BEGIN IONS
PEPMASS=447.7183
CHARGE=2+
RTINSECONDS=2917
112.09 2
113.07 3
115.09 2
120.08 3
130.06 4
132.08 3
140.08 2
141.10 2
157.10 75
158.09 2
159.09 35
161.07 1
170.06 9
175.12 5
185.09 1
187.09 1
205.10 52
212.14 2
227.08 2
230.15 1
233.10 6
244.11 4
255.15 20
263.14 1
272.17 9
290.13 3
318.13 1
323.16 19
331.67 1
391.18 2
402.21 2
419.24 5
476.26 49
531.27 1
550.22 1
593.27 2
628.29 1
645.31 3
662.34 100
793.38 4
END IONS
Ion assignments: y1 +R (175.12); y2 +P (272.17); y3 +F (419.24); y4 +G (476.26); y5 +W (662.34); y5 2+ (331.67); y6 +M (793.38); b2 +TM (233.10); y1-NH3 (158.09); y2-NH3 (255.15); y3-NH3 (402.21); y5-NH3 (645.31); y5-NH3 2+ (323.16); a2 (205.10); a3 (391.18); WG internal (244.11); MW-CO internal (290.13); MW internal (318.13); imm R-NH3 (112.09); imm F (120.08); imm W (159.09)
Best match: TMWGFPR
Estimated probability: 99%
Modified residues: none
Share of listed intensity explained: 74%
Backbone bonds with an ion: 6 of 6
Order not fixed by the main ion series: none

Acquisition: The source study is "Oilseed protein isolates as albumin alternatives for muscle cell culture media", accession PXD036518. Sample conditions: organism: Brassica napus; material: rapeseed protein isolate; extract: alkaline extraction, acid precipitation, soluble at pH 7.2, ultrafiltration 3 kDa. The protease here was trypsin. Acquisition details: instrument Orbitrap Exploris 480, fragmentation HCD.